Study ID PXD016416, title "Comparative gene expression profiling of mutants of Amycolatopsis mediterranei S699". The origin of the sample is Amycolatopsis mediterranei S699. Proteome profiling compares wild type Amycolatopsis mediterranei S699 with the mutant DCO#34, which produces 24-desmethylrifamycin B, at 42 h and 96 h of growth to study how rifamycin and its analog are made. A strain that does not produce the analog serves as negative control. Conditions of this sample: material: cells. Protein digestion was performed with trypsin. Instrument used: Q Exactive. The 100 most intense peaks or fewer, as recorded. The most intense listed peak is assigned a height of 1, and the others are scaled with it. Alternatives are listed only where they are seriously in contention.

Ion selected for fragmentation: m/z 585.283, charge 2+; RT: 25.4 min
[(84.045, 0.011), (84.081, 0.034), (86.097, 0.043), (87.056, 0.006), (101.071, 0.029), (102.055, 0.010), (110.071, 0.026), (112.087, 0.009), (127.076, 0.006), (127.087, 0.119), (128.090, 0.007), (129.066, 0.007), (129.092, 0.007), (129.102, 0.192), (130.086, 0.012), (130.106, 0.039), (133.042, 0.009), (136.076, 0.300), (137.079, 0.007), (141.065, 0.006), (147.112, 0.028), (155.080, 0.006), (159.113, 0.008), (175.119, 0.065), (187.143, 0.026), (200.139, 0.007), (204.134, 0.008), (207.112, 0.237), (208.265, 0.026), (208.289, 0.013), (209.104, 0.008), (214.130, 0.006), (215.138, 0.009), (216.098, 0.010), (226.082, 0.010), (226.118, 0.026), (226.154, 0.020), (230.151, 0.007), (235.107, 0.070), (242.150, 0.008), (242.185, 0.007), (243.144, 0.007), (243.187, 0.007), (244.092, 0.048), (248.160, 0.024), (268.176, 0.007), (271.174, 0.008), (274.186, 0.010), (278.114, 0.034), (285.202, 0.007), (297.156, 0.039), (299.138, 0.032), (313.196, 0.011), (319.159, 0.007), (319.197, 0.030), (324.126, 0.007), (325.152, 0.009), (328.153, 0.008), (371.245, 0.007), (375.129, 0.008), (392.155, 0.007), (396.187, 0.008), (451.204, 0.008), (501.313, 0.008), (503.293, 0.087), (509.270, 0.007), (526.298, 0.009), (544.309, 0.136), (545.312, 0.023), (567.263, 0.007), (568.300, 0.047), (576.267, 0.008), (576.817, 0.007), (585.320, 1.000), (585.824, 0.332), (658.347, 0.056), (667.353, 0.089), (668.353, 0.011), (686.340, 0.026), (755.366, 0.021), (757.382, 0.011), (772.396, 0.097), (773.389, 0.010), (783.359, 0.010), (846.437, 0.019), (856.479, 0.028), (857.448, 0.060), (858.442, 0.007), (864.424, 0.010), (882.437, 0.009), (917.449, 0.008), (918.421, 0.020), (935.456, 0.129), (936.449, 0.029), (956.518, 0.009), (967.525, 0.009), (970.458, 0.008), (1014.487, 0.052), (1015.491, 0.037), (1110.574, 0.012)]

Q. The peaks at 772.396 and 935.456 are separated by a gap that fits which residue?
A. The step is 163.060; tyrosine (Y) has residue mass 163.063 and matches it.

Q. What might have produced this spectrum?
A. AYYNNPQATK (prob. 99%)

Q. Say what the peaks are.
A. 84.045 -> Q-NH3 immonium; 84.081 -> K-NH3 immonium; 87.056 -> N immonium; 101.071 -> Q immonium; 129.102 -> y1-H2O; 130.086 -> y1-NH3; 130.106 -> y1-H2O iso1; 136.076 -> Y immonium; 137.079 -> Y immonium iso1; 147.112 -> y1; 207.112 -> a2; 226.118 -> internal PQ; 230.151 -> y2-H2O; 235.107 -> b2; 248.160 -> y2; 278.114 -> internal YN; 297.156 -> internal PQA; 319.197 -> y3; 392.155 -> internal YNN; 526.298 -> y5-H2O; 544.309 -> y5; 545.312 -> y5 iso1; 658.347 -> y6; 755.366 -> y7-NH3; 772.396 -> y7; 917.449 -> y8-H2O; 918.421 -> y8-NH3; 935.456 -> y8

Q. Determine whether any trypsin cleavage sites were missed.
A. No, none.